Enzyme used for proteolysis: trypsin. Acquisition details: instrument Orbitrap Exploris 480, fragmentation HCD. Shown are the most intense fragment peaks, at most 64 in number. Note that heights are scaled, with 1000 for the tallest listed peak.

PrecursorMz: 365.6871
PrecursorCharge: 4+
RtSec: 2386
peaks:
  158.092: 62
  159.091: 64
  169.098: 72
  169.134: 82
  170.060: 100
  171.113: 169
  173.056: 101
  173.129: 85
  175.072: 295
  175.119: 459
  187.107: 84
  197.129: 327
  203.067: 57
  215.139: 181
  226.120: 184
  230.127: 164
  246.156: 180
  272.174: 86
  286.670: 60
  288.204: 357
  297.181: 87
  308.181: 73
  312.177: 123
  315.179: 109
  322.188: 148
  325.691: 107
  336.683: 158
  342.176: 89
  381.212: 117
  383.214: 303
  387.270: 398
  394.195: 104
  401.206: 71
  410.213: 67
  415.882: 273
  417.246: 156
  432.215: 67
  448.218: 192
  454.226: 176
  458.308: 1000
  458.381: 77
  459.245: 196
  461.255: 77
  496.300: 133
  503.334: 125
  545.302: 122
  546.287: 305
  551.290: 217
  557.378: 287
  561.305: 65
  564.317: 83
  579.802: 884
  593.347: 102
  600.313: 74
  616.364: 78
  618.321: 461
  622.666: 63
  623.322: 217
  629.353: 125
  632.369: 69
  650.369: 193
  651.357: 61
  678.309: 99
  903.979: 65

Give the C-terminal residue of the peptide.
Arginine, symbol R.

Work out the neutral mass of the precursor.
1458.719 Da, from (m/z − 1.00728) × 4.

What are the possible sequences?
VDSGYRVHEELR
Certainty: very strong, 99%

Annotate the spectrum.
* 175.119 = y1
* 288.204 = y2
* 417.246 = y3
* 546.287 = y4
* 342.176 = y5²⁺
* 551.290 = y8²⁺
* 579.802 = y9²⁺
* 623.322 = y10²⁺
* 415.882 = y10³⁺
* 454.226 = y11³⁺
* 158.092 = y1-NH3
* 461.255 = y7-NH3²⁺
* 187.107 = a2

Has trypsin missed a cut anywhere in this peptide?
1, located after R6.

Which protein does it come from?
Neutral alpha-glucosidase AB (Ganab, Q8BHN3), residues 473 to 484.

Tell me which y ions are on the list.
y1, y2, y3, y4, y5, y8, y9, y10 and y11.